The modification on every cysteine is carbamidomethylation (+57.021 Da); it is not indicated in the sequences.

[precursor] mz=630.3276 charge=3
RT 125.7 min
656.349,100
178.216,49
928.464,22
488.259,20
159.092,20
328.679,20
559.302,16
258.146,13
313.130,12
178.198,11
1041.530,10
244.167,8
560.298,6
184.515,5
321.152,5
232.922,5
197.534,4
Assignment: GSWFLTGVLGSQPAGGQAR (0.90)
Formula: C84H129N25O25; Share of listed intensity explained: 68%; Measured neutral mass: 1887.961 Da; Order taken from the database: G1-L9, G10-Q12, G15-R19
What each peak is: 159.092 immonium W | 258.146 TGV internal | 313.130 b3-H2O | 328.679 y7^2 | 488.259 y5 | 559.302 y6 | 656.349 y7 | 928.464 y10

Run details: Sample origin: Macaca mulatta. Experimental condition: material: depleted plasma; health: cortical injury of primary motor cortex; time: 14 days after injury (before second infusion). The digest was prepared with trypsin. Measured on Orbitrap Fusion Lumos (HCD).